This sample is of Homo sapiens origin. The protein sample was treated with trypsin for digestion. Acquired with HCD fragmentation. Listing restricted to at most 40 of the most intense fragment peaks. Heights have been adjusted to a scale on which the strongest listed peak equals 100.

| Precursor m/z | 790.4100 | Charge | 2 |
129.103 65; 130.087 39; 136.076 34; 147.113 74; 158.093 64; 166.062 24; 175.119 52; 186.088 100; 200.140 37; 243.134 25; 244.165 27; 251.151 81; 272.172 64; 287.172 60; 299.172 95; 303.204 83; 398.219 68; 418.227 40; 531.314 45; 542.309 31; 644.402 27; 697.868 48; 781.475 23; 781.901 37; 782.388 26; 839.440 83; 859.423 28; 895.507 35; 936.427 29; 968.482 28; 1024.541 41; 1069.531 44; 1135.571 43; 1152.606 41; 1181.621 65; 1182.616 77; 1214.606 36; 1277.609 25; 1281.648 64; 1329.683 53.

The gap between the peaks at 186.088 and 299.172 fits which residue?
Subtraction gives 113.084, which matches the residue mass of leucine or isoleucine (L/I) (113.084).

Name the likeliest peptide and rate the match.
NALQ(deam)QENHIIDGVK - 99%

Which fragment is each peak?
m/z 129.103: y1-H2O
m/z 130.087: y1-NH3
m/z 147.113: y1
m/z 158.093: a2
m/z 186.088: b2
m/z 243.134: int LQ(deam)
m/z 251.151: int HI
m/z 299.172: b3
m/z 303.204: y3
m/z 418.227: y4
m/z 531.314: y5
m/z 644.402: y6
m/z 697.868: y12++
m/z 781.901: p-NH3++
m/z 895.507: y8
m/z 936.427: b8
m/z 1024.541: y9
m/z 1135.571: y10-NH3
m/z 1152.606: y10
m/z 1277.609: b11
m/z 1281.648: y11

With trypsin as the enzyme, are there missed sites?
There are none.